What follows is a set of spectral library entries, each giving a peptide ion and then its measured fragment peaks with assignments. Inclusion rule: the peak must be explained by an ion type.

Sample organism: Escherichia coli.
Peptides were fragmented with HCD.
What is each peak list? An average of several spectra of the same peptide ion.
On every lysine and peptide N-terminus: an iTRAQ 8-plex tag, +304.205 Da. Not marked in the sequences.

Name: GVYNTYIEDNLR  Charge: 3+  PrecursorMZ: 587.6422
102.056 / 15 (imm. E)
136.076 / 100 (imm. Y)
175.120 / 22 (y1)
305.211 / 15 (intact tag)
362.232 / 29 (b1)
402.248 / 16 (y3)
433.308 / 12 (a2)
461.301 / 38 (b2)
517.276 / 11 (y4)
624.364 / 14 (b3)
646.317 / 25 (y5)
738.409 / 12 (b4)
759.401 / 27 (y6)
922.467 / 10 (y7)
Probability correct: 99%